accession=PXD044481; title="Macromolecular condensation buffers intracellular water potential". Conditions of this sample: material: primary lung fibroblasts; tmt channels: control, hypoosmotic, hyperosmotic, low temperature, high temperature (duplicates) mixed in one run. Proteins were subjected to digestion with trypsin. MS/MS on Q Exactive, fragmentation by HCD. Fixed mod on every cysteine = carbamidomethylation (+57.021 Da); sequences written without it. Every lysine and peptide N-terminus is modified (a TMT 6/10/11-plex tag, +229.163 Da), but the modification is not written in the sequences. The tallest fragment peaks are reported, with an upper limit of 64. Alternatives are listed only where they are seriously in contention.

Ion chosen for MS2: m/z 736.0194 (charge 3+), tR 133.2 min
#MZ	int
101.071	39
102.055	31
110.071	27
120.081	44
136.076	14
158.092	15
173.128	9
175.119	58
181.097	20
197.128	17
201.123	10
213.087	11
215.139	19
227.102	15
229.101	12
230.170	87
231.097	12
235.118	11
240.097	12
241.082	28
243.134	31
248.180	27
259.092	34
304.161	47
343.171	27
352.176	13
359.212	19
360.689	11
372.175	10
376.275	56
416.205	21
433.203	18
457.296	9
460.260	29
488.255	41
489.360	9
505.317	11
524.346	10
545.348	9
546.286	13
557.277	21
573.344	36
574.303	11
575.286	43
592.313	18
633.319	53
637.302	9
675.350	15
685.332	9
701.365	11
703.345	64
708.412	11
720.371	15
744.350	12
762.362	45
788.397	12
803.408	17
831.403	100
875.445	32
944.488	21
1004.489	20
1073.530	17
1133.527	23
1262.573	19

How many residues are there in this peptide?
The peptide has 16 residues.

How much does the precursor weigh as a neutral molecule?
Evaluating 3 × (m/z − 1.00728) gives 2205.036 Da.

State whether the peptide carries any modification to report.
Negative.

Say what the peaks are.
ion	m/z
y1 +R	175.119
y2 +E	304.161
y3 +E	433.203
y4 +L	546.286
y5 +S	633.319
y6 +E	762.362
y7 +L	875.445
y8 +E	1004.489
y9 +E	1133.527
y10 +E	1262.573
b1 +E	359.212
b2 +E	488.255
b3 +S	575.286
b4 +Q	703.345
b5 +Q	831.403
b6 +L	944.488
b7 +E	1073.530
y1-NH3	158.092
y6-H2O	744.350
b3-H2O	557.277
b4-H2O	685.332
a2	460.260
a4	675.350
a5	803.408
internal SL-CO	173.128
internal SL	201.123
internal LE-CO	215.139
internal EE-CO	231.097
internal EE-H2O	241.082
internal LE	243.134
internal EE	259.092
internal LEE	372.175
imm. Q	101.071
imm. E	102.055
tag ion	230.170

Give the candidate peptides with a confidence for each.
- EESQQLEEELESLEER	0.99